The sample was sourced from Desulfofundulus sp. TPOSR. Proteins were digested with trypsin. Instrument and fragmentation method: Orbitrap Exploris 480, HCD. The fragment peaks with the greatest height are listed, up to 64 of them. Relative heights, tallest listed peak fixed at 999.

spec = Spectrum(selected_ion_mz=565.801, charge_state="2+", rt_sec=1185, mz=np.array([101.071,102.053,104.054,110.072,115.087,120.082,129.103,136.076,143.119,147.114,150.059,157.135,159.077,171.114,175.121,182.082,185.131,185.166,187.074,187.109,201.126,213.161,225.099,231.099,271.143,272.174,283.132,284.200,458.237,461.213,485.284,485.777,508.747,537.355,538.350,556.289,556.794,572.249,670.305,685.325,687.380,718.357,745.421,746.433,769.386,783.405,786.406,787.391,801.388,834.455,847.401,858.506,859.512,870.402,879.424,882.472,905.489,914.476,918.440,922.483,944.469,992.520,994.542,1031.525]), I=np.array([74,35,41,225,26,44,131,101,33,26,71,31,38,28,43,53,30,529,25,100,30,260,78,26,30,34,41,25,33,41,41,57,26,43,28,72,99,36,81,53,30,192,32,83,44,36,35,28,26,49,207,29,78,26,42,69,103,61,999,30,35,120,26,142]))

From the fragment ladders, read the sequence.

The precursor has m/z 565.801 and charge 2+, which gives a neutral mass of 1129.587 Da.

y ions read from the C-terminal end; the starting point is water plus a proton (19.018):
y1 150.059: +131.041 = M
y? 461.213: +311.154 = an unassigned stretch
y? 718.357: +257.144 = a gap (could be E + K, or R + T, in either order)
y? 847.401: +129.044 = E
y? 918.440: +71.039 = A
y? 1031.525: +113.085 = L/I
From the last y ion to the whole peptide (MH+): 99.07 = V

The b-ion series, read from the N-terminus, with a start of 1.007 (one proton):
b2 213.161: +212.154 = a gap (could be L/I + V, in either order)
b3 284.200: +71.039 = A
b? 882.472: +598.272 = an unassigned stretch
Subtracting water and the last b ion from MH+: 230.11 = a gap (could be M + V, in either order)

Given the precursor mass, the b ion at 882.472 and the y ion at 461.213 break bonds that are 212.08 apart: a gap (could be D + P, in either order)
Given the precursor mass, the b ion at 882.472 and the y ion at 150.059 break bonds that are 99.07 apart: V

Putting the steps together: VLAE{257.144}{212.08}VM. This is not a full sequence. L stands for leucine or isoleucine, which have the same mass.

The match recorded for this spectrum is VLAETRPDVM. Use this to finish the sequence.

257.144: TR, 257.149 by calculation
212.08: PD, 212.080 by calculation
The peptide's calculated mass is 1129.580 Da.

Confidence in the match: 99%
Ion assignments: y8 918.440; a2 185.166; b2 213.161; y7 847.401; y6 718.357; y9 1031.525; parent-H2O++ 556.794; y1 150.059; b8 882.472; y4 461.213; Imm-M 104.054; internal-AETR 458.237; internal-LA-CO 157.135; internal-LA 185.131; internal-ET 231.099; b3 284.200